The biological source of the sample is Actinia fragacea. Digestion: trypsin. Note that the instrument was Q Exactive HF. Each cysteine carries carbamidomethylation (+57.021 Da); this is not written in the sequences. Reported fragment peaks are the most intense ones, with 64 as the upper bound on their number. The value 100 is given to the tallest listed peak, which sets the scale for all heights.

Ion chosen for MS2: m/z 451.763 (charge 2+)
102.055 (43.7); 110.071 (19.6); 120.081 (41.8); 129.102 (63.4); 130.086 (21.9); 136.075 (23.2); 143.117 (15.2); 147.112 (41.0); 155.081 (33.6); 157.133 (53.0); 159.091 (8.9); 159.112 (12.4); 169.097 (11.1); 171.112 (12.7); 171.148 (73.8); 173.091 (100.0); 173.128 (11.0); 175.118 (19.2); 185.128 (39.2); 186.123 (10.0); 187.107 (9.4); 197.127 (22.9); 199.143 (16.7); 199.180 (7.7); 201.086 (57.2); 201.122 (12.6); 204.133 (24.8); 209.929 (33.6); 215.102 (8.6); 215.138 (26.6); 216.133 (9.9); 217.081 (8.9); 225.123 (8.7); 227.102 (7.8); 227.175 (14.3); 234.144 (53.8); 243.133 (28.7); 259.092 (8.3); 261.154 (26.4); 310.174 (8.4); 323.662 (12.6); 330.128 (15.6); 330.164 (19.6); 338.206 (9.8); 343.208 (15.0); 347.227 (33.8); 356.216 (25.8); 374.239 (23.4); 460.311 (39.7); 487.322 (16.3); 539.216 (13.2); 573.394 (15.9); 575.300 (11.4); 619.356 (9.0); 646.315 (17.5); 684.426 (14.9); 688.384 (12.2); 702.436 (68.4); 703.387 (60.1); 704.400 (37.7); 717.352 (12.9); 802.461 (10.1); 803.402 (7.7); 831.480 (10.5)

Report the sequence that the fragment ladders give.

At charge 2+, a precursor m/z of 451.763 gives a neutral mass of 901.511 Da.

Start at 19.018 (water plus a proton) and follow the y series from the C-terminus:
y1 147.112: +128.094 = K
y2 234.144: +87.032 = S
y3 347.227: +113.083 = L/I
y4 460.311: +113.084 = L/I
y5 573.394: +113.083 = L/I
y6 702.436: +129.042 = E
y7 831.480: +129.044 = E
Step from the final y ion to the whole peptide (MH+): 71.04 = A

b series (read from the N-terminus; start 1.007, a proton):
b2 201.086: +200.079 = a gap consistent with A + E
b3 330.128: +129.042 = E

The sequence assigned to this spectrum is AEEILLSK, and its computed mass is 901.512 Da. The ladders do not distinguish L from I.

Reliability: confident, 99%
Peak identities: 147.112: y1, 234.144: y2, 347.227: y3, 460.311: y4, 573.394: y5, 702.436: y6, 831.480: y7, 201.086: b2, 330.128: b3, 129.102: y1-H2O, 130.086: y1-NH3, 216.133: y2-H2O, 684.426: y6-H2O, 343.208: y6-NH3 2+, 173.091: a2, 338.206: int EIL-H2O, 356.216: int EIL, 102.055: Imm-E